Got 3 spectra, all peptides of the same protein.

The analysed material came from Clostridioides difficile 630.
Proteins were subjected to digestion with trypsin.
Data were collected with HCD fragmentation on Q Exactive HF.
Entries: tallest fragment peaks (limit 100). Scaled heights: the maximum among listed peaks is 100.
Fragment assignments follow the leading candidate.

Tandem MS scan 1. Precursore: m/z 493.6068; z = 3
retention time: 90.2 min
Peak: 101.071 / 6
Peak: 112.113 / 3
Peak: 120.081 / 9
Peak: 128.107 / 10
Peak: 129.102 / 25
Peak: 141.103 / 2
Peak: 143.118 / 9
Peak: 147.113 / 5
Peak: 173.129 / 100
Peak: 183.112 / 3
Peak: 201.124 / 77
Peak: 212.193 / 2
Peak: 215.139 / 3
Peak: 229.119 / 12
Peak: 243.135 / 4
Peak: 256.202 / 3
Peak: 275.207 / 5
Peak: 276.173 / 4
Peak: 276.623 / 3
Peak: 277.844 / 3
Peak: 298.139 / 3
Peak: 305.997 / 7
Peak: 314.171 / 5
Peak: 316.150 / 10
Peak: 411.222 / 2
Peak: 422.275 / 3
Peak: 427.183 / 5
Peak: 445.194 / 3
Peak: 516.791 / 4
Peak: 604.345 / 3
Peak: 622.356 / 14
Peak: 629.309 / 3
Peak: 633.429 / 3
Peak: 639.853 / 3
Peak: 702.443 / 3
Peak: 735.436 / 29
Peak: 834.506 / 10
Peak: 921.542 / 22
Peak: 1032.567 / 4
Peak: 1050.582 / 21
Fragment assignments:
* 147.113 = y1
* 275.207 = y2
* 422.275 = y3
* 622.356 = y5
* 735.436 = y6
* 834.506 = y7
* 921.542 = y8
* 1050.582 = y9
* 639.853 = y11^2
* 201.124 = b2
* 316.150 = b3
* 129.102 = y1-H2O
* 604.345 = y5-H2O
* 1032.567 = y9-H2O
* 516.791 = y9-H2O^2
* 183.112 = b2-H2O
* 298.139 = b3-H2O
* 411.222 = b4-H2O
* 173.129 = a2
* 215.139 = int. IE-CO
* 229.119 = int. DI
* 243.135 = int. IE
* 276.173 = int. FK
* 314.171 = int. LEA
* 445.194 = int. DIES
* 120.081 = immonium F
Hits:
1) TVDIESVLEAFKK | high, 99%

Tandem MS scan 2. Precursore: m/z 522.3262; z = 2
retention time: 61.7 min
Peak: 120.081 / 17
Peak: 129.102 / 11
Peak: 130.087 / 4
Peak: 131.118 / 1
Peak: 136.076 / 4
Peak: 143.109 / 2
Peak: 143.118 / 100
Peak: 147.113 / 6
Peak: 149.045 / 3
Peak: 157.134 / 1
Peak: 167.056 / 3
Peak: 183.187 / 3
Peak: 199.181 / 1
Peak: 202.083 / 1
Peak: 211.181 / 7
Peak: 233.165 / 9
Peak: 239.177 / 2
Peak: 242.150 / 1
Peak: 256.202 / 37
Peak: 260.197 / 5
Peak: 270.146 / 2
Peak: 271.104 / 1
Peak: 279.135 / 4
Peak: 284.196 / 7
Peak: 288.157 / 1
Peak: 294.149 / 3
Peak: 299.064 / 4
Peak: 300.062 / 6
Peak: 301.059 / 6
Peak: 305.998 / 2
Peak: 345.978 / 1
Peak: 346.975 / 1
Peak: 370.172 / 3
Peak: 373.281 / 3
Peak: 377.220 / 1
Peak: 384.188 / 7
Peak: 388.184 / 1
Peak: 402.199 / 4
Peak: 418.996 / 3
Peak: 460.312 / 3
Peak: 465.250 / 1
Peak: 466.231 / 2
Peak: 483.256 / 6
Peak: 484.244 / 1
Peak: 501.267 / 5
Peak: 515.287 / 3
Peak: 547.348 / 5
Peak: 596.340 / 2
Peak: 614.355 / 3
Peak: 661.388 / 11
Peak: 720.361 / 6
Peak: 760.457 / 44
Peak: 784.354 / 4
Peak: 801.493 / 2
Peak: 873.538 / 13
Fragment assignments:
* 147.113 = y1
* 260.197 = y2
* 373.281 = y3
* 460.312 = y4
* 547.348 = y5
* 661.388 = y6
* 760.457 = y7
* 873.538 = y8
* 284.196 = b2
* 129.102 = y1-H2O
* 130.087 = y1-NH3
* 143.118 = a1
* 256.202 = a2
* 202.083 = int. NS
* 270.146 = int. SSL-H2O
* 288.157 = int. SSL
* 388.184 = int. VNSS
* 402.199 = int. NSSL
Hits:
1) (cam)-IIVNSSLIK | fairly high, 85%

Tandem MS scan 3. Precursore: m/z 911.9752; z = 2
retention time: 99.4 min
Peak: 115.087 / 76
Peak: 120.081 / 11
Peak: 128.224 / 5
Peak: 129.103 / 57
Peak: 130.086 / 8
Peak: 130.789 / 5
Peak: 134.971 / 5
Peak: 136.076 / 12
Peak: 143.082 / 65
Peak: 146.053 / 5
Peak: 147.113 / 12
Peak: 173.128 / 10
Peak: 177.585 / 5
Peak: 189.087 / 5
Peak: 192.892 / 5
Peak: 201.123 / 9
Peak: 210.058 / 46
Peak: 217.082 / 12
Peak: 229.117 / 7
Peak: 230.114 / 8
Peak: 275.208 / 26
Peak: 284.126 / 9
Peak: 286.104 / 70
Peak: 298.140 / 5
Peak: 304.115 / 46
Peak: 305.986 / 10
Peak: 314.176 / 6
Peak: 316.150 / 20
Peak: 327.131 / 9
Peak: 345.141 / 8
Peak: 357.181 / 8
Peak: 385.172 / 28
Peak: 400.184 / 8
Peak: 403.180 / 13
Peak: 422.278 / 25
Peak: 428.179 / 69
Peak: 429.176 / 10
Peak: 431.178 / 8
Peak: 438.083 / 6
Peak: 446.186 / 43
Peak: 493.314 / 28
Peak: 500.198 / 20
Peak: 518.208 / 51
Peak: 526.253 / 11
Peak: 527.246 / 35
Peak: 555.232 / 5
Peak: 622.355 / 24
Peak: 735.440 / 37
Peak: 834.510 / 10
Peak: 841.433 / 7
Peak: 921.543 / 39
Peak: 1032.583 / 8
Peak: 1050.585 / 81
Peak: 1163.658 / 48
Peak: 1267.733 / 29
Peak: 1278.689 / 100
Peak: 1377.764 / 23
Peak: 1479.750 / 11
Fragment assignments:
* 147.113 = y1
* 275.208 = y2
* 422.278 = y3
* 493.314 = y4
* 622.355 = y5
* 735.440 = y6
* 834.510 = y7
* 921.543 = y8
* 1050.585 = y9
* 1163.658 = y10
* 1278.689 = y11
* 1377.764 = y12
* 143.082 = b1
* 230.114 = b2
* 345.141 = b3
* 446.186 = b4
* 129.103 = y1-H2O
* 130.086 = y1-NH3
* 1032.583 = y9-H2O
* 327.131 = b3-H2O
* 428.179 = b4-H2O
* 527.246 = b5-H2O
* 115.087 = a1
* 173.128 = int. TV-CO
* 189.087 = int. DT-CO
* 201.123 = int. TV
* 217.082 = int. DT
* 229.117 = int. DI
* 286.104 = int. SDT-H2O
* 298.140 = int. DTV-H2O
* 304.115 = int. SDT
* 316.150 = int. DTV
* 403.180 = int. SDTV
* 431.178 = int. DTVD
* 120.081 = immonium F
Hits:
1) (carb)-VSDTVDIESVLEAFKK | fairly high, 90%

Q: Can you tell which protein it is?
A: Ferredoxin/flavodoxin oxidoreductase,gamma subunit (CD630_01180, Q18CK6).

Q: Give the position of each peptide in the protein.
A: IIVNSSLIK (93-101), VSDTVDIESVLEAFKK (140-155), TVDIESVLEAFKK (143-155).

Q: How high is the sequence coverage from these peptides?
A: Coverage by residue: 25 of 185 (14%).